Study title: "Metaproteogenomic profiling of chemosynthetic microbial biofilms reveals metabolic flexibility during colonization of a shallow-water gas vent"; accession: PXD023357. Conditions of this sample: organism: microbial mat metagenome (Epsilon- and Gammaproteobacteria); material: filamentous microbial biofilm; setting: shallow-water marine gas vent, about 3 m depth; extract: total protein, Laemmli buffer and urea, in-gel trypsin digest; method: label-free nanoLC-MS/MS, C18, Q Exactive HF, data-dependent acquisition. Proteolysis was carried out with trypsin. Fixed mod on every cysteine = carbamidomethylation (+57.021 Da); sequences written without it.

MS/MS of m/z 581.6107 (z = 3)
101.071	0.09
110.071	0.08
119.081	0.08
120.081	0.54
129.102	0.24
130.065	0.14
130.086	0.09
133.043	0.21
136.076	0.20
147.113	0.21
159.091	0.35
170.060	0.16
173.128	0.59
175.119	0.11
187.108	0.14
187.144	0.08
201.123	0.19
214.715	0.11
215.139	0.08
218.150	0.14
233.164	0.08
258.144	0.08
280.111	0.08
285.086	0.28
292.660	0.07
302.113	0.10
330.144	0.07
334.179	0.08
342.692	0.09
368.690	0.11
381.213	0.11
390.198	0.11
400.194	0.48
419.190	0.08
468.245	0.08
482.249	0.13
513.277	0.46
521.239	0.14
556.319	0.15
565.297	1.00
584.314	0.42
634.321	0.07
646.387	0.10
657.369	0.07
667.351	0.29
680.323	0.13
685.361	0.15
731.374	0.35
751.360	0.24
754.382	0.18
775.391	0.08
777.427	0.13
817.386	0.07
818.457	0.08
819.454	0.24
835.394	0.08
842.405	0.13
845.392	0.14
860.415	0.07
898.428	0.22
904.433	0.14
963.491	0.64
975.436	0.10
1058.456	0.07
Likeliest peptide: RAGDIATCFADPSYAK
Reliability: high
Precursor error: +0.5 ppm; Explained intensity: 52%
Labelled peaks: y1 (147.113); y2 (218.150); y3 (381.213); y4 (468.245); y5 (565.297); y6 (680.323); y7 (751.360); y8 (898.428); y9 (1058.456); b4 (400.194); b5 (513.277); b6 (584.314); b6^2 (292.660); b7 (685.361); b8 (845.392); y1-18 (129.102); y1-17 (130.086); y2-17 (201.123); b7-18 (667.351); b7-18^2 (334.179); b9-17 (975.436); a6 (556.319); a7 (657.369); int(PSYA) (419.190); imm F (120.081); imm C(cam) (133.043); imm Y (136.076)